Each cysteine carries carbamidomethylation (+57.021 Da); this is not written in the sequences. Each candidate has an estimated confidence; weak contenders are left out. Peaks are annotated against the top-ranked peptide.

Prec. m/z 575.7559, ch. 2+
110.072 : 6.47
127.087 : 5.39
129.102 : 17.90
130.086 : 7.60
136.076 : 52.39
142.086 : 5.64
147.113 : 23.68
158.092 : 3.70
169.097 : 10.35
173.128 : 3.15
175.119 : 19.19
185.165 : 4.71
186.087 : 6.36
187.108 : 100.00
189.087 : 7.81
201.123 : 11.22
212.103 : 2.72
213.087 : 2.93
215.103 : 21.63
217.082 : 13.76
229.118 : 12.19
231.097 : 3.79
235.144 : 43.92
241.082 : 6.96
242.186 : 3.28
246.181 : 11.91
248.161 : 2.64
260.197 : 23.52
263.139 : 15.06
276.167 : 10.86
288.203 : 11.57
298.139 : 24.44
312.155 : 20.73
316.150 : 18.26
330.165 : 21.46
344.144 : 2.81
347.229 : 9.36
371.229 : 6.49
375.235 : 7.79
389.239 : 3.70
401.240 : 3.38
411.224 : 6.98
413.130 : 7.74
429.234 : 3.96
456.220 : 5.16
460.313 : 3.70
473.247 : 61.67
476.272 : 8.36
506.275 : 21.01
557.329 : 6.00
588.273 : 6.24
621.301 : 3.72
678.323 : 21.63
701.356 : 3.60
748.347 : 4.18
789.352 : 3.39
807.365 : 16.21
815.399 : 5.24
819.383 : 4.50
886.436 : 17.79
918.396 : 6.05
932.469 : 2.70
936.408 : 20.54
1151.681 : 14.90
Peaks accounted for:
y1+ +R 175.119
y2+ +T 276.167
y3+ +V 375.235
y4+ +M 506.275
y5+ +D 621.301
y6+ +G 678.323
y7+ +E 807.365
y8+ +E 936.408
b2+ +DV 215.103
b3+ +E 344.144
y1-NH3+ 158.092
y7-H2O+ 789.352
y8-H2O+ 918.396
a2+ 187.108
a3+ 316.150
Match: DVEEGDMVTR (0.99)
Mods: none
Mass error: +0.0 ppm
Cleavages seen: 8 of 9
Protein match: Tubulin--tyrosine ligase-like protein 12 (LOC118275886, A0A9R0DE74)
Residues: 194-203
Species: Spodoptera frugiperda
Observed mass: 1149.497 Da
Order not shown by the fragments: D1-V2

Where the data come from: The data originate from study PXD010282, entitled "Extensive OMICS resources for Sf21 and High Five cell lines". The study covers Spodoptera frugiperda and Trichoplusia ni. Conditions of this sample: strain: Sf21; material: cells; extract: tryptic peptides, high pH reversed-phase prefractionated; method: MaxQuant Andromeda peak list, HCD FTMS. The proteins were cleaved with trypsin. Fragments with a clear isotope pattern were recalculated as singly charged ions.